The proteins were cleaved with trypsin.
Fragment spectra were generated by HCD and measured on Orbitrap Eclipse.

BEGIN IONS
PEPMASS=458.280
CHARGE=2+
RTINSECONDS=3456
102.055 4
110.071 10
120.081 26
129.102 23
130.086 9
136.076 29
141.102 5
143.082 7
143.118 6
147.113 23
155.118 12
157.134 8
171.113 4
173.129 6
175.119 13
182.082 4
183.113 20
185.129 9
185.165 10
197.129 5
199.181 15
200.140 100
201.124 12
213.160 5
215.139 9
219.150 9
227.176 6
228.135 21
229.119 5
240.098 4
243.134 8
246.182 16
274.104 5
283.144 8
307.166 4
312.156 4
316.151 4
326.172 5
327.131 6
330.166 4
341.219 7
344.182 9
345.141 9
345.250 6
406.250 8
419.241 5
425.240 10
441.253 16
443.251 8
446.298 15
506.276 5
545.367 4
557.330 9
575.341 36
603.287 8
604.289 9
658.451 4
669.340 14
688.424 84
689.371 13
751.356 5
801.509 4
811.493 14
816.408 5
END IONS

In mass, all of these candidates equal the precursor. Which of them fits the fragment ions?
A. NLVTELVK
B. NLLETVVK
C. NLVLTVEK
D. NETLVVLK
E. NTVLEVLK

Choice B, NLLETVVK. Matches among the b and y ions: 5 for A, 9 for B, 4 for C, 3 for D and 2 for E.

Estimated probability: 99%
Interpreted peaks: 200.14 (a2); 688.42 (y6); 575.34 (y5); 129.10 (y1-H2O); 147.11 (y1); 228.14 (b2); 183.11 (internal TV-H2O); 246.18 (y2); 446.30 (y4); 199.18 (internal LL-CO); 201.12 (internal TV); 557.33 (y5-H2O); 130.09 (y1-NH3); 344.18 (internal LET); 215.14 (y4-NH3^2); 443.25 (internal LETV); 243.13 (internal LE); 341.22 (b3); 173.13 (internal TV-CO); 227.18 (internal LL); 345.25 (y3); 326.17 (internal LET-H2O); 312.16 (internal ETV-H2O); 330.17 (internal ETV); 801.51 (y7); 102.06 (Imm-E)